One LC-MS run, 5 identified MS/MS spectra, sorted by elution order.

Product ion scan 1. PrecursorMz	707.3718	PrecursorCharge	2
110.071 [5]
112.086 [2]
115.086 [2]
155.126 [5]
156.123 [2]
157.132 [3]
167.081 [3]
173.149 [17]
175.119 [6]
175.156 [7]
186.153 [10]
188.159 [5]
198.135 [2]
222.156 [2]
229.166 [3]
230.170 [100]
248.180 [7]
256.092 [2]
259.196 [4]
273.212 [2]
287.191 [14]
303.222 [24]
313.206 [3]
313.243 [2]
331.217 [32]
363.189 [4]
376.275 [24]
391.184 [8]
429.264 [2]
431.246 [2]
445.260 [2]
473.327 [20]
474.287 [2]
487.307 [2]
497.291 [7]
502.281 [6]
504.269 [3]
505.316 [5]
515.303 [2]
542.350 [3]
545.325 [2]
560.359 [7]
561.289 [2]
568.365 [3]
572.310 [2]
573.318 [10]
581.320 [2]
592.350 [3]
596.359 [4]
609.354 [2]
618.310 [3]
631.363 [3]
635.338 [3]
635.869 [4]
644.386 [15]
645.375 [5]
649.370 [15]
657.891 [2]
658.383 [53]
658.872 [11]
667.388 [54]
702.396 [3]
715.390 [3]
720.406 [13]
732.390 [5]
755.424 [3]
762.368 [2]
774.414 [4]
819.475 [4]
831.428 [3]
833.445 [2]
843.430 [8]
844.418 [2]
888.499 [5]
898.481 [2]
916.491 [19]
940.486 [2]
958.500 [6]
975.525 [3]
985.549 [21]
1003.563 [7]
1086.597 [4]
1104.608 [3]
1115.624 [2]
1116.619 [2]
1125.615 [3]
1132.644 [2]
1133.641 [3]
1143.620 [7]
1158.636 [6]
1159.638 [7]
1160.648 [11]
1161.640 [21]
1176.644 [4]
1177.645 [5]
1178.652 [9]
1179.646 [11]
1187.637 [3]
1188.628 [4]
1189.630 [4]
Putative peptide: [TMT6plex]-TPS[Phospho]VAGSEK[TMT6plex] [fairly confident, 85%]; or [TMT6plex]-T[Phospho]PSVAGSEK[TMT6plex] [doubtful, 10%]
Localization is not certain.
Backbone bonds with an ion: 7 of 8
Organism: Homo sapiens
Assigned peaks under the best match: 376.275 is y1; 505.316 is y2; 592.350 is y3; 649.370 is y4; 720.406 is y5; 819.475 is y6; 331.217 is b1; 487.307 is y2-H2O; 631.363 is y4-H2O; 702.396 is y5-H2O; 888.499 is y7-H3PO4; 985.549 is y8-H3PO4; 497.291 is b3-H3PO4; 596.359 is b4-H3PO4; 940.486 is b8-H3PO4; 303.222 is a1; 658.383 is p-H3PO4++; 230.170 is intact tag

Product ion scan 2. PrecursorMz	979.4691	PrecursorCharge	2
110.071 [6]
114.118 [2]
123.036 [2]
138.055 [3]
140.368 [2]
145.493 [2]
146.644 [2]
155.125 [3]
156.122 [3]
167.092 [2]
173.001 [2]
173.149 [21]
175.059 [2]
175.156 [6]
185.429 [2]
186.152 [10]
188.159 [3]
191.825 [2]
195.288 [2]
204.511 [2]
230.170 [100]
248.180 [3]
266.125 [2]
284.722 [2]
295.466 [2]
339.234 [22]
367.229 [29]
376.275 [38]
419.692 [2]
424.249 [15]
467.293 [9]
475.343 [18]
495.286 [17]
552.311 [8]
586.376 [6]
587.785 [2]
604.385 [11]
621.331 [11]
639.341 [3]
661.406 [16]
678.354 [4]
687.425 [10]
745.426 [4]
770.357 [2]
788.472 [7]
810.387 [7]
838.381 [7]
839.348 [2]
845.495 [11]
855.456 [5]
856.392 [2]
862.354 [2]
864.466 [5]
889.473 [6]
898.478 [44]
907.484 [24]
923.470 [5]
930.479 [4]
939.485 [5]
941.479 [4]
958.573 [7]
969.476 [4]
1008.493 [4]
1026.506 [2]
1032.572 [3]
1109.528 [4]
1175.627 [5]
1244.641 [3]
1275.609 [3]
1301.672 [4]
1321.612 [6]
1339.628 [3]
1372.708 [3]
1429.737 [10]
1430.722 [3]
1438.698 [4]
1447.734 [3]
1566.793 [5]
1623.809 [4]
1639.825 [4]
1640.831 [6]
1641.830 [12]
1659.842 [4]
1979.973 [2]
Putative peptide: [TMT6plex]-HGAGSGC[Carbamidomethyl]LGT[Phospho]M[Oxidation]EVK[TMT6plex] [confident, 99%]
Backbone bonds with an ion: 11 of 13
Organism: Homo sapiens
Assigned peaks: 376.275 is y1; 475.343 is y2; 604.385 is y3; 367.229 is b1; 424.249 is b2; 495.286 is b3; 552.311 is b4; 639.341 is b5; 856.392 is b7; 969.476 is b8; 1026.506 is b9; 586.376 is y3-H2O; 687.425 is y4-CH4SO; 621.331 is b5-H2O; 678.354 is b6-H2O; 838.381 is b7-H2O; 419.692 is b7-H2O++; 1008.493 is b9-H2O; 1109.528 is b10-H3PO4; 339.234 is a1; 467.293 is a3; 941.479 is a8; 930.479 is p-H3PO4++; 110.071 is imm H; 230.170 is intact tag

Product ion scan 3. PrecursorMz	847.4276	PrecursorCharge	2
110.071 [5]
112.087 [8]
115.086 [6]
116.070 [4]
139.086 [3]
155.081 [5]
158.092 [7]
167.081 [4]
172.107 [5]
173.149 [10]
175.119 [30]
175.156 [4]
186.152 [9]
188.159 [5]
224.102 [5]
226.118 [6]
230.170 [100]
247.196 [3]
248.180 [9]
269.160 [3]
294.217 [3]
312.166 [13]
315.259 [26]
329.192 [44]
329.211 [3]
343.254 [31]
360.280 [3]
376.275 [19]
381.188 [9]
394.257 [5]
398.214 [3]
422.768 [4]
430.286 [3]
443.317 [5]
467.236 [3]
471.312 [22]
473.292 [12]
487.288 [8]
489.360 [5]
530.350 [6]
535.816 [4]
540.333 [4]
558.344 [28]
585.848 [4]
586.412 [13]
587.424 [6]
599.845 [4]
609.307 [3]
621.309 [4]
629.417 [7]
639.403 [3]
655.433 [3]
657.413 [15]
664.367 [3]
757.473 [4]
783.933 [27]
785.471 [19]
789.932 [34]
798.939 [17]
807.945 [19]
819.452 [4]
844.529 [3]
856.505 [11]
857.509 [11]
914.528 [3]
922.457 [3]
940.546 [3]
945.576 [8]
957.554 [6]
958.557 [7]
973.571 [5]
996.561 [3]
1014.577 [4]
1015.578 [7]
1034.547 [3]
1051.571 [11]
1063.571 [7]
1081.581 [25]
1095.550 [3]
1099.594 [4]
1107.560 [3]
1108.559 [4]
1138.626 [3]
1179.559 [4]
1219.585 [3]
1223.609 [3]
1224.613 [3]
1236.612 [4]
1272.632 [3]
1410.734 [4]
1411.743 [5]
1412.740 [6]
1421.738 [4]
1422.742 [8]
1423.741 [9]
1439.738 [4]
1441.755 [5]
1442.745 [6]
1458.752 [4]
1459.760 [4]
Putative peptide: [TMT6plex]-LQSVQATGPSS[Phospho]PGR [fairly confident, 95%]
Backbone bonds with an ion: 10 of 13
Organism: Homo sapiens
Assigned peaks: 175.119 is y1; 329.192 is y3; 343.254 is b1; 471.312 is b2; 558.344 is b3; 657.413 is b4; 785.471 is b5; 856.505 is b6; 957.554 is b7; 1014.577 is b8; 158.092 is y1-NH3; 312.166 is y3-NH3; 398.214 is y4-H3PO4; 540.333 is b3-H2O; 639.403 is b4-H2O; 996.561 is b8-H2O; 315.259 is a1; 443.317 is a2; 530.350 is a3; 629.417 is a4; 757.473 is a5; 112.087 is imm R-NH3; 230.170 is intact tag; 857.509 is b6 M+1; 958.557 is b7 M+1

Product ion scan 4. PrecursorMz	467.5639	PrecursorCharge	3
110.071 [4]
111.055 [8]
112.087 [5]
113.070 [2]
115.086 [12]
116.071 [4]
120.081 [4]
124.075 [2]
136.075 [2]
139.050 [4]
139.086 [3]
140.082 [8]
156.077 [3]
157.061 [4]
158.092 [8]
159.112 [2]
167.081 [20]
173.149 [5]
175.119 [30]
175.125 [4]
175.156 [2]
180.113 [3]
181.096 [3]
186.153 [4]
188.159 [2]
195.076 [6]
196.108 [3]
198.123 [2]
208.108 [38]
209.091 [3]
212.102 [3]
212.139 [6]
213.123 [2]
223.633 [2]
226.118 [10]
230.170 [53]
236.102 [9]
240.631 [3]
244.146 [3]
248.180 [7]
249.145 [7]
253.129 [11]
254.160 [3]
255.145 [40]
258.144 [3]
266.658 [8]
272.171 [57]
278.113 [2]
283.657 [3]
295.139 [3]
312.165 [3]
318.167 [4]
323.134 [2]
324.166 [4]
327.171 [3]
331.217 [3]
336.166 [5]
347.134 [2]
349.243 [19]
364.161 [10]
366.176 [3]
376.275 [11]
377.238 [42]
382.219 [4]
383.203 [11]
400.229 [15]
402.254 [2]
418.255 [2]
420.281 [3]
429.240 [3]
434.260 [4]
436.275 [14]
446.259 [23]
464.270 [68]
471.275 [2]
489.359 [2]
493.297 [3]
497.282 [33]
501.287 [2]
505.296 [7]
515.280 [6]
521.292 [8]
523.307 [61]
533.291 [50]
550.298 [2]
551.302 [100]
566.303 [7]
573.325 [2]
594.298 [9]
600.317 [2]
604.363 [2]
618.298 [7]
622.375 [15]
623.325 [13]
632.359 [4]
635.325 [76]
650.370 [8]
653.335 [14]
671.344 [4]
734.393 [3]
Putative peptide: [TMT6plex]-FSSVSS[Phospho]PQPR [fairly confident, 95%]
Backbone bonds with an ion: 8 of 9
Organism: Homo sapiens
Assigned peaks: 175.119 is y1; 272.171 is y2; 400.229 is y3; 497.282 is y4; 249.145 is y4++; 377.238 is b1; 464.270 is b2; 551.302 is b3; 650.370 is b4; 158.092 is y1-NH3; 254.160 is y2-H2O; 255.145 is y2-NH3; 382.219 is y3-H2O; 383.203 is y3-NH3; 240.631 is y4-NH3++; 566.303 is y5-H3PO4; 283.657 is y5-H3PO4++; 653.335 is y6-H3PO4; 327.171 is y6-H3PO4++; 446.259 is b2-H2O; 533.291 is b3-H2O; 632.359 is b4-H2O; 349.243 is a1; 436.275 is a2; 523.307 is a3; 622.375 is a4; 198.123 is int. PQ-CO; 226.118 is int. PQ; 112.087 is imm R-NH3; 120.081 is imm F; 230.170 is intact tag

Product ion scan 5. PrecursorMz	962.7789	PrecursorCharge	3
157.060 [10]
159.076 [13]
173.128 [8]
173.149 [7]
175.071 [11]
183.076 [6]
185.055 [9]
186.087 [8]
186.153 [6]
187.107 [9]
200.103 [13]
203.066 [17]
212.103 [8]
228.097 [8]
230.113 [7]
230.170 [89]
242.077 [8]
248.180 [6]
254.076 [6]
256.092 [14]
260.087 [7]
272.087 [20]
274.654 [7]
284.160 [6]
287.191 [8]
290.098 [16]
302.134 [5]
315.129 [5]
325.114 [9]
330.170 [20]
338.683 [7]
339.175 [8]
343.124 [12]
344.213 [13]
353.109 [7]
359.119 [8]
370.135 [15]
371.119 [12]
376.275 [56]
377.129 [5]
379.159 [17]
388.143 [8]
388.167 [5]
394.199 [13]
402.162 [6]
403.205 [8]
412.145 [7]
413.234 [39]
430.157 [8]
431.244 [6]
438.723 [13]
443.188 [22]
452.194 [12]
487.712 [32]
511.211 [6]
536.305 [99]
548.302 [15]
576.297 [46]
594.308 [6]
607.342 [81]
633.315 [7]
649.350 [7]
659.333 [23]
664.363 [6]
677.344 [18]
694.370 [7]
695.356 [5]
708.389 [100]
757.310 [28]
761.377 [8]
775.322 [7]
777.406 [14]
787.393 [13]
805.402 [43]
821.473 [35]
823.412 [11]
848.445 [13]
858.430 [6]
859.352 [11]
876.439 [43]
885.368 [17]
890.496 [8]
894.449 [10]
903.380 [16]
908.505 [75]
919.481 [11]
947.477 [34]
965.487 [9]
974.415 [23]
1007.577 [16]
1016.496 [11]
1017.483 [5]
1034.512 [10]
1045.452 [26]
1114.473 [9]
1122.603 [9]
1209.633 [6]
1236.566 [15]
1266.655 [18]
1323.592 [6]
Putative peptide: [TMT6plex]-GGS[Phospho]YTQAASSDSAQGSDVSLTAC[Carbamidomethyl]K[TMT6plex] [confident, 99%]
Backbone bonds with an ion: 17 of 23
Organism: Homo sapiens
Assigned peaks: 376.275 is y1; 536.305 is y2; 607.342 is y3; 708.389 is y4; 821.473 is y5; 908.505 is y6; 1007.577 is y7; 1122.603 is y8; 1209.633 is y9; 1266.655 is y10; 287.191 is b1; 344.213 is b2; 511.211 is b3; 775.322 is b5; 903.380 is b6; 974.415 is b7; 1045.452 is b8; 890.496 is y6-H2O; 413.234 is b3-H3PO4; 576.297 is b4-H3PO4; 677.344 is b5-H3PO4; 757.310 is b5-H2O; 805.402 is b6-H3PO4; 885.368 is b6-H2O; 876.439 is b7-H3PO4; 947.477 is b8-H3PO4; 1034.512 is b9-H3PO4; 1114.473 is b9-H2O; 1236.566 is b11-H3PO4; 1323.592 is b12-H3PO4; 157.060 is int. SS-H2O; 159.076 is int. AS; 175.071 is int. SS; 185.055 is int. SD-H2O; 186.087 is int. QG; 187.107 is int. VS; 200.103 is int. QA; 203.066 is int. SD; 212.103 is int. TQ-H2O; 230.113 is int. TQ; 242.077 is int. GSD-H2O; 260.087 is int. GSD; 272.087 is int. SSD-H2O; 290.098 is int. SSD; 302.134 is int. SDV; 377.129 is int. SSDS; 388.143 is int. QGSD; 402.162 is int. DSAQ; 230.170 is intact tag

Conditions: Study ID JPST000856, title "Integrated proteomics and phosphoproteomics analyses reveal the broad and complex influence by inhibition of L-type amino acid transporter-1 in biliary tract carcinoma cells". Sample origin: Homo sapiens. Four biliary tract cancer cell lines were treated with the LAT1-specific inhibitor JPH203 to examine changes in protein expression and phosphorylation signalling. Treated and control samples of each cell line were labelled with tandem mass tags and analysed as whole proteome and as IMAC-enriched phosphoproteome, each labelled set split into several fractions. The sample: strain: HuCCT1; material: biliary tract cancer cells; extract: IMAC phosphopeptide enrichment. Digestion was done with trypsin. Instrument used: Q Exactive.